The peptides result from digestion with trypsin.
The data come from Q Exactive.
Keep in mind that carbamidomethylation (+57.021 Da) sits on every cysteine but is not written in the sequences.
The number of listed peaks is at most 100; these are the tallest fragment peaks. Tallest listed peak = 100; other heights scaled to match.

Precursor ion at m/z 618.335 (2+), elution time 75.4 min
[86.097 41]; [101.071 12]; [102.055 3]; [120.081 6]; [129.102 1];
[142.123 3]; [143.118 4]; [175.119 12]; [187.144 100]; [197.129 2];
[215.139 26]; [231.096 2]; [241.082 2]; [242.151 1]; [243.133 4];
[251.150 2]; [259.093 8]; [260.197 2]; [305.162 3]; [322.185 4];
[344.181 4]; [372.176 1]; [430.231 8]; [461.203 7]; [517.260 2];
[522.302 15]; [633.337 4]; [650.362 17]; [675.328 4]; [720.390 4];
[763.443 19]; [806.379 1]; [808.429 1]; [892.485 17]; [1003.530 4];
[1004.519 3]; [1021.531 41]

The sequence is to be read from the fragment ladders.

The 2+ precursor ion, m/z 618.335, has neutral mass 1234.655 Da.

For the y series, read from the C-terminus and start from water plus a proton (19.018):
y1 175.119: +156.101 = R
y2 322.185: +147.066 = F
y4 522.302: +200.117 = possibly L/I + S, or T + V
y5 650.362: +128.060 = Q
y6 763.443: +113.081 = L/I
y7 892.485: +129.042 = E
y8 1021.531: +129.046 = E
From the last y ion up to MH+: 214.13 = possibly L/I + T

b series, reading in from the N-terminus, initial value a proton (1.007):
b2 215.139: +214.132 = possibly L/I + T
b3 344.181: +129.042 = E

These singly charged ions give only part of the sequence: (214.132 Da)EELQ(200.117 Da)FR. Each L may be isoleucine.

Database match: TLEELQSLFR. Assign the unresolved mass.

TL accounts for the 214.132 gap (calc. 214.132).
SL accounts for the 200.117 gap (calc. 200.116).
Its calculated mass is 1234.656 Da, and the precursor gives 1234.655.

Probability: 99%
Fragment matches:
  175.119 y1
  322.185 y2
  522.302 y4
  650.362 y5
  763.443 y6
  892.485 y7
  1021.531 y8
  215.139 b2
  344.181 b3
  305.162 y2-NH3
  633.337 y5-NH3
  1003.530 y8-H2O
  1004.519 y8-NH3
  197.129 b2-H2O
  187.144 a2
  231.096 int. EE-CO
  241.082 int. EE-H2O
  242.151 int. LQ
  243.133 int. LE
  259.093 int. EE
  372.176 int. LEE
  86.097 imm L/I
  101.071 imm Q
  102.055 imm E
  120.081 imm F